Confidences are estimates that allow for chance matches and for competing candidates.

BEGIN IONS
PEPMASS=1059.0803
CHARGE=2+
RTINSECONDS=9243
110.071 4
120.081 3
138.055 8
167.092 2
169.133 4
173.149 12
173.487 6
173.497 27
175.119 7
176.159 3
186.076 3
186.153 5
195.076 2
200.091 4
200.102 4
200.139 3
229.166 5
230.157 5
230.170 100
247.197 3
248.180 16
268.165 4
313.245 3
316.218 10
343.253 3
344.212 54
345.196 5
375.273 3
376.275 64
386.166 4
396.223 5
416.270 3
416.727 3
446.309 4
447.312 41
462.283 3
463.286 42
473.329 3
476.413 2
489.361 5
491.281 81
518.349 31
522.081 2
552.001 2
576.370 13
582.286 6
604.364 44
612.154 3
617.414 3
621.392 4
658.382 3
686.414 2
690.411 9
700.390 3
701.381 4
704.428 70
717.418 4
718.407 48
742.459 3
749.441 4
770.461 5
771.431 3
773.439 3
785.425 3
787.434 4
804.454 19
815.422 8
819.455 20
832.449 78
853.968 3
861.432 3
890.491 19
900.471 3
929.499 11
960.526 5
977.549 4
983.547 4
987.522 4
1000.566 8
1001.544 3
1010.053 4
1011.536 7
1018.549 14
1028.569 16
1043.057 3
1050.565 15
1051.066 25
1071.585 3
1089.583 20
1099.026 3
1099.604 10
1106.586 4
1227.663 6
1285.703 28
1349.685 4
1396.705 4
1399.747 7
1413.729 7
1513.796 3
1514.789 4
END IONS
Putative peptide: [TMT6plex]-NFINNPVAQADWAAK[TMT6plex]
Assignment confidence: 99%
Precursor mass error: -0.5 ppm
Intensity explained: 79%
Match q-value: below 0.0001
Residues whose order the peaks leave open: none
What each peak is: cleaved tag = 230.170 | b2 = 491.281 | b5 = 832.449 | y4 = 704.428 | y1 = 376.275 | b1 = 344.212 | b4 = 718.407 | b3 = 604.364 | a2 = 463.286 | y2 = 447.312 | y3 = 518.349 | y10 = 1285.703 | p-NH3++ iso1 = 1051.066 | y5 = 819.455 | y8 = 1089.583 | a5 = 804.454 | y6 = 890.491 | b7 = 1028.569 | p-NH3++ = 1050.565 | y7 = 1018.549 | a3 = 576.370 | b6 = 929.499 | a1 = 316.218 | b8 = 1099.604 | a4 = 690.411 | b5-NH3 = 815.422 | b7-NH3 = 1011.536 | b11 = 1413.729 | y11 = 1399.747 | b9 = 1227.663 | int(PVAQAD) = 582.286 | int(PVAQ) = 396.223 | int(AQAD) = 386.166 | int(AQ) = 200.102 | int(PVA) = 268.165 | b11-NH3 = 1396.705 | y12 iso1 = 1514.789 | b4-NH3 = 701.381 | y12 = 1513.796 | y8-H2O = 1071.585 | F immonium = 120.081 | y4-H2O = 686.414

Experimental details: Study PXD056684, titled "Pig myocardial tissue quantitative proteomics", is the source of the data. Sample source (organism): Sus scrofa domesticus. Sample details: strain: Large White; material: myocardial tissue. The protease used was trypsin. Spectra from Orbitrap Fusion, fragmentation method HCD.